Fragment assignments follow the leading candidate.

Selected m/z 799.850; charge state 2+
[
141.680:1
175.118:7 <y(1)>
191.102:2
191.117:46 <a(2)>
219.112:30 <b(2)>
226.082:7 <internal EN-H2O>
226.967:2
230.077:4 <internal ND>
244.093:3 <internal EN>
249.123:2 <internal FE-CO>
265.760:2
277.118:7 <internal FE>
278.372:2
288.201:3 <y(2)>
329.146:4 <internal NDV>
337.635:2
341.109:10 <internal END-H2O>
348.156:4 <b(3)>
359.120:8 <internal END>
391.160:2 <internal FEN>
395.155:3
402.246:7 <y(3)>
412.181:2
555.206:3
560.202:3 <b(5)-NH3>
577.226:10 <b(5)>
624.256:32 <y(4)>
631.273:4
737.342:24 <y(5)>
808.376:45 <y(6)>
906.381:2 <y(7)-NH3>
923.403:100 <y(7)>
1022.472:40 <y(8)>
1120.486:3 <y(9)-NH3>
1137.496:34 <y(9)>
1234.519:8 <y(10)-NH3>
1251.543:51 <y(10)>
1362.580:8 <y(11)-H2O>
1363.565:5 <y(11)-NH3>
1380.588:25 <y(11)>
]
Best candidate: AFENDVDALC[Cysteinyl]NLR
Estimated confidence: strong
Could also be: -
Mods: cysteinylation on C10; Molecular formula: C65H103N19O24S2; Monoisotopic mass: 1597.6865 Da; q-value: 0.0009; Species: Homo sapiens; Observed mass: 1597.685 Da

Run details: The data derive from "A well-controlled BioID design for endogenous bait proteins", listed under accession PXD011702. The analysed material came from Homo sapiens. Experimental condition: strain: HCT116; material: cells; treatment: doxorubicin and biotin; dose: doxorubicin 1 µM; biotin 50 µM; time: 24 h; medium: McCoy's 5A with dialyzed FBS; extract: streptavidin enrichment of biotinylated proteins. Cleavage enzyme: trypsin. Instrument used: Q Exactive. Processing: isotope clusters collapsed and converted to charge 1; other peaks left as measured.